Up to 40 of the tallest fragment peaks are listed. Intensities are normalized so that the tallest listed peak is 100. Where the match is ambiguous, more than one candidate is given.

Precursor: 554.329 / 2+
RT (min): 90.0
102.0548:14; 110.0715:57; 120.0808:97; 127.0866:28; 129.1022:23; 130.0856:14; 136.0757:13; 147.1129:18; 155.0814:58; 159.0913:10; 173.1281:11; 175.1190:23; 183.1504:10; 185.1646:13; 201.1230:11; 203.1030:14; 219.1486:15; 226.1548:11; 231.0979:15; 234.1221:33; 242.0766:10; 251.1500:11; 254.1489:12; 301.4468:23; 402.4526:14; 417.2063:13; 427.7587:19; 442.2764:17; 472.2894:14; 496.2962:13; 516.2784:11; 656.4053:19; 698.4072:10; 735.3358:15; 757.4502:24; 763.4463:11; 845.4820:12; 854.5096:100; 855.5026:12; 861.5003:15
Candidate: GPVPTTLPGLR, probability 0.99
Mods: none
Molecular formula: C50H86N14O14
Matched intensity: 36%
Backbone bonds with an ion: 6 of 10
Order not fixed by the main ion series: G1-P2, T6-L7, P8-L10
What each peak is:
- 127.0866: a2
- 155.0814: b2
- 175.1190: y1
- 226.1548: a3
- 254.1489: b3
- 427.7587: y8++
- 442.2764: y4
- 656.4053: y6
- 757.4502: y7
- 854.5096: y8

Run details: The analysed material came from Sus scrofa domesticus. enzyme=trypsin. These are HCD spectra acquired on Q Exactive HF.